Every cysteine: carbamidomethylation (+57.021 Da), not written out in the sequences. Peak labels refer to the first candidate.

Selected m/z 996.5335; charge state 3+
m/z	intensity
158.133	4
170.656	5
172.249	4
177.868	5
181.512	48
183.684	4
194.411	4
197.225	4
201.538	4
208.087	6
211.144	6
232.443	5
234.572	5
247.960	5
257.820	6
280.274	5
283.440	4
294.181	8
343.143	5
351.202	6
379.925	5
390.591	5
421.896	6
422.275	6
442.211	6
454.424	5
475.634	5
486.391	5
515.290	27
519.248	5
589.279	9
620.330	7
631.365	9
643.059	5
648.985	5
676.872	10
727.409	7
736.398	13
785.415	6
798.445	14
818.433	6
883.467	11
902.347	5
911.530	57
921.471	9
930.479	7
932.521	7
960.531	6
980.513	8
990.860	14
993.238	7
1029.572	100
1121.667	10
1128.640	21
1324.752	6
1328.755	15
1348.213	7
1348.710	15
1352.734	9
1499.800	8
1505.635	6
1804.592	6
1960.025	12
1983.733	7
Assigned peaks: y9 1029.572; b8 911.530; y9^2 515.290; y10 1128.640; y12 1328.755; b7 798.445; precursor-NH3^3 990.860; y6 736.398; b10 1121.667; b12^2 676.872; b16-H2O^2 921.471; b12 1352.734; internal-PLCAF 589.279; y2 294.181; b13 1499.800; b16^2 930.479; b6 727.409; y8 932.521; y14^2 818.433; internal-PPVK 422.275; internal-LP 211.144; internal-PLCA 442.211
Possible sequences:
1. SQRLEIALPLCAFCTVVPPVKNAEFK	very likely
PTMs: only the fixed ones
Formula: C135H219N35O37S2
Calculated mass: 2986.5773 Da
Backbone bonds with an ion: 12 of 25
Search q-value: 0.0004
Protein match: Bardet-Biedl syndrome 9 (CHLRE_04g219700v5, A0A2K3DU50)
Measured neutral mass: 2986.579 Da
Stretches of unproven order: S1-I6, P9-L10, C11-A12, T15-V16, P19-V20, K21-E24, F25-K26

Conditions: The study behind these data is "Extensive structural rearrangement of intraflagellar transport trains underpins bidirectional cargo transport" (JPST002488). The origin of the sample is Chlamydomonas reinhardtii. Conditions of this sample: strain: CC-4422 (dhc1b-3, mt+); genotype: dhc1b-3 temperature-sensitive dynein-2 heavy chain mutant; material: cilia; treatment: 34 °C for 10 hours, in situ DSSO cross-linking; medium: Tris-acetate-phosphate (TAP); extract: DSSO cross-linked peptides, size exclusion chromatography fraction; fraction: SEC A4. The digesting enzyme was trypsin. The measurements were made on Orbitrap Eclipse.